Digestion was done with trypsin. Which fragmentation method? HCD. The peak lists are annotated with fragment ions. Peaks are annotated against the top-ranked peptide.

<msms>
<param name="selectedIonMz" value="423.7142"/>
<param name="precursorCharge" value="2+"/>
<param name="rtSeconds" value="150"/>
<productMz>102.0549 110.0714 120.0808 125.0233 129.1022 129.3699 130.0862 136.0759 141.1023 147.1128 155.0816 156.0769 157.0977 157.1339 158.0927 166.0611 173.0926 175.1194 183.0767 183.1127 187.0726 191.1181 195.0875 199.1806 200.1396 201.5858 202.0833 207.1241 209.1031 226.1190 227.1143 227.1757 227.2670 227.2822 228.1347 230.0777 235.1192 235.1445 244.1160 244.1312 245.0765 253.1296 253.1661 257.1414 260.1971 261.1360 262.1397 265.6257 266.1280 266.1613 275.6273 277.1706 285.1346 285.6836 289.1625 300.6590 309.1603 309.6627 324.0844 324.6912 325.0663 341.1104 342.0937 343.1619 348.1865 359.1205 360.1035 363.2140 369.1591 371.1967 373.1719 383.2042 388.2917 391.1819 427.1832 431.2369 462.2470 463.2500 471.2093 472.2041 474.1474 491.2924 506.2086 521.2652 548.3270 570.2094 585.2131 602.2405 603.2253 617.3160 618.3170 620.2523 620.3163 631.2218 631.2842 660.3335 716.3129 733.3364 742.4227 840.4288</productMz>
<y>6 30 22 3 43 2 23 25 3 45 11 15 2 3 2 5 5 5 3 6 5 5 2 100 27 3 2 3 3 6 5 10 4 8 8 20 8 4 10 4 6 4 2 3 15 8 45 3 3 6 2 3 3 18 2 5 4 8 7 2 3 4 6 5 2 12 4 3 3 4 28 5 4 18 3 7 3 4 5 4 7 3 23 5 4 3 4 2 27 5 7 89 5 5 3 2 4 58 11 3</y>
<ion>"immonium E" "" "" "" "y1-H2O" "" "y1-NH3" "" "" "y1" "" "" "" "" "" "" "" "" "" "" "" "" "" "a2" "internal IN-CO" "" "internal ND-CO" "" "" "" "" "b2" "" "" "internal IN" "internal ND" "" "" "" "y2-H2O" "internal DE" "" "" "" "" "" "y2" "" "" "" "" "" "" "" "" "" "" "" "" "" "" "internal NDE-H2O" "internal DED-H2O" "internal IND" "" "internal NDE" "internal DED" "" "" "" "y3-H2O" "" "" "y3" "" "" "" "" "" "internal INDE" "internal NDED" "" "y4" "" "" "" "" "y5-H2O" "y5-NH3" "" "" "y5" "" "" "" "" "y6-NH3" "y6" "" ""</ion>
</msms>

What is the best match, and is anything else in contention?
IINDEDK (prob. 99%)

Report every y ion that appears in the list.
y1, y2, y3, y4, y5 and y6.